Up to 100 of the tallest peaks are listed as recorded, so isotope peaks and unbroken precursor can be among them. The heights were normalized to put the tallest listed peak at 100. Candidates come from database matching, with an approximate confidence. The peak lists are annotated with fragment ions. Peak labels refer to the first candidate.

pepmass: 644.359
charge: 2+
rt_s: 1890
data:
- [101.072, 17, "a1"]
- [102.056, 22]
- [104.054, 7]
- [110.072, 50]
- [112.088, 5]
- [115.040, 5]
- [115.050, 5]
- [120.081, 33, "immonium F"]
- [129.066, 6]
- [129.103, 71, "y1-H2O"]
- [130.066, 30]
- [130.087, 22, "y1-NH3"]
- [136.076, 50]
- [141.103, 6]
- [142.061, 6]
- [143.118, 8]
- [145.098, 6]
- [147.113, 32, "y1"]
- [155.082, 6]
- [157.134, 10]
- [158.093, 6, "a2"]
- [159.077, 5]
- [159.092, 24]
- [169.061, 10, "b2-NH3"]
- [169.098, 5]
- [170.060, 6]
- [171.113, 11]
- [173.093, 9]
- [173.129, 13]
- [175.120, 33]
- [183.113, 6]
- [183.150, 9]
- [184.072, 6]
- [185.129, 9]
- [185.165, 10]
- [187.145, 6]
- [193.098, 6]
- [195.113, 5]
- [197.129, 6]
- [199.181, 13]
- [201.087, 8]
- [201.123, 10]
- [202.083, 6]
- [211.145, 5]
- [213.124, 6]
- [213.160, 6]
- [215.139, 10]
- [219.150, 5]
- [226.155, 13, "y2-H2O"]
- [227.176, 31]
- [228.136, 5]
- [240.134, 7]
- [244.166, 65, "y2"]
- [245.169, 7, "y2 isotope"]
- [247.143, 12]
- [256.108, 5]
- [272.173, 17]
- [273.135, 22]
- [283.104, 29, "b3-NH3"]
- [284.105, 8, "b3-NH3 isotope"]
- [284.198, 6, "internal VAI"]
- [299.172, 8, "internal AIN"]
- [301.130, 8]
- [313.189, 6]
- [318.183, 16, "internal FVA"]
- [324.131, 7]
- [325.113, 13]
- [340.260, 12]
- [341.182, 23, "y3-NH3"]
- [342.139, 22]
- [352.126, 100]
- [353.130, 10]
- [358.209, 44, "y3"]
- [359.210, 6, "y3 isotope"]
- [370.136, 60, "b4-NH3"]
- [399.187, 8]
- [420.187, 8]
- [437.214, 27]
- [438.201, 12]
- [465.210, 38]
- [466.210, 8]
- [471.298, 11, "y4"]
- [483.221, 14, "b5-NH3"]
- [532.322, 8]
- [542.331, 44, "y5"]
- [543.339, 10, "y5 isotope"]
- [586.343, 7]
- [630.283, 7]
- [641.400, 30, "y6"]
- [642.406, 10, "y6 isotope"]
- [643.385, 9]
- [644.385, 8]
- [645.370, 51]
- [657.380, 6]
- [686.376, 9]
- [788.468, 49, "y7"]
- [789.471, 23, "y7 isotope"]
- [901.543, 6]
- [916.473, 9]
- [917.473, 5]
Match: QGNSLFVAINPK
ID confidence: high
Not ruled out: none found
Modifications: none
Intensity explained: 41%
Bonds covered: 7 of 11
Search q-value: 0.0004
Source protein: Putative periplasmic serine endoprotease DegP-like (htrA, A0A0K2GGK4)
Residues: 493-504
Species: Nitrospira moscoviensis
Measured neutral mass: 1286.703 Da
Order not fixed by the main ion series: Q1-L5

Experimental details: Biological source: Nitrospira moscoviensis. Conditions of this sample: strain: M-1; genome: NZ_CP011801.1; material: cells; medium: NOB mineral salts medium with nitrite; setting: membrane bioreactor, steady state; extract: membrane protein fraction (DDM solubilised). The proteins underwent trypsin digestion. For these measurements the instrument was Q Exactive.